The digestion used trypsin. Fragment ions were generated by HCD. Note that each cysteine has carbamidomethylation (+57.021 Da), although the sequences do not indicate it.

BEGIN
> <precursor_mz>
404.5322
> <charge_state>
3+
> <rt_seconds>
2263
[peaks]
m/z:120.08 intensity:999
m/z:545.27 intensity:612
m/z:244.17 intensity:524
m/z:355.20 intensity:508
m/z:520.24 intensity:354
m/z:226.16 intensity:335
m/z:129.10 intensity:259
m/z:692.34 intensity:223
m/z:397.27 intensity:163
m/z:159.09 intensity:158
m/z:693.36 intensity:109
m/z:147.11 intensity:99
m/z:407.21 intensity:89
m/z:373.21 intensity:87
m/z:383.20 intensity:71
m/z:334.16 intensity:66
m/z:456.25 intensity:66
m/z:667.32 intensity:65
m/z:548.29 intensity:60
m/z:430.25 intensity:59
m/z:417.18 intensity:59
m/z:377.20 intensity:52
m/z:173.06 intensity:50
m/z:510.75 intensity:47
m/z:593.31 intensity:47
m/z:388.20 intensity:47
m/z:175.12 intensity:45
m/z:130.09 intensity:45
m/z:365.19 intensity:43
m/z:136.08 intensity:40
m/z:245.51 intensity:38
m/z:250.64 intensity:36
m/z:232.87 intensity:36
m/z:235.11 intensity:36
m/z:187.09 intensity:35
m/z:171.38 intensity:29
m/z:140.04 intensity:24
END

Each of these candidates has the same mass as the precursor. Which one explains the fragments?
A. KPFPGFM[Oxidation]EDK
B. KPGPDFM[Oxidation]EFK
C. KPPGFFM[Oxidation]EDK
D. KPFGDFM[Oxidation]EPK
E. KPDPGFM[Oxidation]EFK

D.

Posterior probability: 0.99
Peak labels: Imm-F (120.08); y1-H2O (129.10); y1-NH3 (130.09); y1 (147.11); internal-GD (173.06); b2 (226.16); y2 (244.17); y5²⁺ (334.16); y3-H2O (355.20); p-CH4SO³⁺ (383.20); internal-PFGD (417.18); b4 (430.25); y4-CH4SO (456.25); y4 (520.24); b5 (545.27); y5 (667.32); b6 (692.34)